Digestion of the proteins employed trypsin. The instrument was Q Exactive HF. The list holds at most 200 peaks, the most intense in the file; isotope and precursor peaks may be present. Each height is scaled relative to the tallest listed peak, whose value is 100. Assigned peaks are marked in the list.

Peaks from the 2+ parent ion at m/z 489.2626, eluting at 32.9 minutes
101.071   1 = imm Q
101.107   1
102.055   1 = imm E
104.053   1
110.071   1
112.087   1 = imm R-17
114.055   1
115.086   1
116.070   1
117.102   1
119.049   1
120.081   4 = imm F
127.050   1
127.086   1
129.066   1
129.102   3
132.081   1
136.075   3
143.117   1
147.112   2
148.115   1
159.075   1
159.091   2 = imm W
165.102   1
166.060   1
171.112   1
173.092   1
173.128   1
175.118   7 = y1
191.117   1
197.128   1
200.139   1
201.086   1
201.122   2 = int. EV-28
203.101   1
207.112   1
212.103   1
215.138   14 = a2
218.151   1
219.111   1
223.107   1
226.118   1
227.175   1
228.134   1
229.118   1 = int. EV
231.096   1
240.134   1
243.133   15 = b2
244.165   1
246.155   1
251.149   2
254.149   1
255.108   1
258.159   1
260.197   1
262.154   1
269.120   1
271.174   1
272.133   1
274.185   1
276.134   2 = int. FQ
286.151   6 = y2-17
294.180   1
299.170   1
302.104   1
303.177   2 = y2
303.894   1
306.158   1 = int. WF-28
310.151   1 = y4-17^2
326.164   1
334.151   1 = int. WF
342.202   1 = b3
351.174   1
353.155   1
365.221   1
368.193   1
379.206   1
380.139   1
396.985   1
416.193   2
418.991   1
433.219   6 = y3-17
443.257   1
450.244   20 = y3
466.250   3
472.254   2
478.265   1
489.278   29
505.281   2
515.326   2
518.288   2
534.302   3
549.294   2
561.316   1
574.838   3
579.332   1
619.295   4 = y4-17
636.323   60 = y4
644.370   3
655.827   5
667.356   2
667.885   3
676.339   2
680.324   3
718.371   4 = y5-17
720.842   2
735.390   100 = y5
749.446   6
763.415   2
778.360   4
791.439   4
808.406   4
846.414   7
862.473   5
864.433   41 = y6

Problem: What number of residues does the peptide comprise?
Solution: Residues: 7.

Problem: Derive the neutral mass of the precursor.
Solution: Computed: 976.511 Da. Method: (m/z − 1.00728) × 2.

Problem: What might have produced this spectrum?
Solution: LEVWFQR
Match probability: 99%

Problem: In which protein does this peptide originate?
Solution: ATP phosphoribosyltransferase (PPAR00522_LOCUS22255, A0A7S0VXH2, Polytomella parva), residues 98 to 104.

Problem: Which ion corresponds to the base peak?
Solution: The signal at m/z 735.390 is annotated y5: the last 5 residues (VWFQR), charge 1+.

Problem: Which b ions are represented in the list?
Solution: b2 and b3.